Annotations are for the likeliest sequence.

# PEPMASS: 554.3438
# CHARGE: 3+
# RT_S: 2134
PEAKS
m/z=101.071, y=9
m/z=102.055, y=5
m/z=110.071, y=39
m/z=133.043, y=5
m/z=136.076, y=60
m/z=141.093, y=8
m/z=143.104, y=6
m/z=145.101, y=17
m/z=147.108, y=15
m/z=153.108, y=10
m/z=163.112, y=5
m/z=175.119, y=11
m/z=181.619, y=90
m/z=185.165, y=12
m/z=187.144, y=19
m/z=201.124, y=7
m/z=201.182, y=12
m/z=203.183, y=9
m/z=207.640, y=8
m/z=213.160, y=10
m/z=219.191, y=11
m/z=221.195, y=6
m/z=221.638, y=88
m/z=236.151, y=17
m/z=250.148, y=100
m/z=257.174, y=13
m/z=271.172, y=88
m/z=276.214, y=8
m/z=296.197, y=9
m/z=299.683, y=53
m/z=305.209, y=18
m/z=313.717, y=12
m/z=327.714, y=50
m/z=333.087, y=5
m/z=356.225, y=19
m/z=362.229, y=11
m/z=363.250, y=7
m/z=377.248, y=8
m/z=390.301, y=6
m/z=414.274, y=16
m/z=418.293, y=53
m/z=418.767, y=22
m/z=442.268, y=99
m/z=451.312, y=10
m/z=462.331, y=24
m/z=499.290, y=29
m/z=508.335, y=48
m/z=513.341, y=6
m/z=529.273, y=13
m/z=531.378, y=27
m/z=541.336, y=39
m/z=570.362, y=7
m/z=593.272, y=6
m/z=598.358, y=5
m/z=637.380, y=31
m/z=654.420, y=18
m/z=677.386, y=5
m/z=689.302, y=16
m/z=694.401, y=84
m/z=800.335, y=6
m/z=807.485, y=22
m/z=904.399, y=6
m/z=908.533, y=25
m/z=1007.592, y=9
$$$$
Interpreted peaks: 451.312 (y1), 637.380 (y2), 694.401 (y3), 807.485 (y4), 908.533 (y5), 1007.592 (y6), 442.268 (b1), 221.638 (b1²⁺), 541.336 (b2), 271.172 (b2²⁺), 654.420 (b3), 327.714 (b3²⁺), 377.248 (b4²⁺), 418.767 (b5-H2O²⁺), 414.274 (a1), 513.341 (a2), 185.165 (int. VL-CO), 201.124 (int. VT), 213.160 (int. VL), 110.071 (immonium H), 305.209 (tag ion)
Peptide call: [iTRAQ8plex]-HVLVTLGE[Carbamidomethyl]K[iTRAQ8plex]
P(correct): 90%
Molecular formula: C61[13C]14H129N19[15N]2O20
Monoisotopic mass: 1660.0133 Da
Mass error: -2.3 ppm
Matched intensity: 46%
Bonds covered: 8 of 8
From protein: Myosin light chain 6B (MYL6B, A0A8C2SGM8)
Precursor neutral mass: 1660.010 Da
Order taken from the database: none

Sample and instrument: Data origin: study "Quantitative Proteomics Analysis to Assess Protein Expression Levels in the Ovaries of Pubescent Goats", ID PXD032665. The sample was obtained from Capra hircus. The study compares ovarian protein abundance between prepubertal and pubertal goats of an indigenous breed to find proteins linked to puberty onset. Left ovaries from three prepubertal and three pubertal goats were labelled with iTRAQ, pooled and analysed together by LC-MS/MS. Experimental condition: strain: Anhui white goat; material: ovary; itraq mix: prepubertal and pubertal ovaries. Digested with trypsin. MS instrument: Q Exactive HF.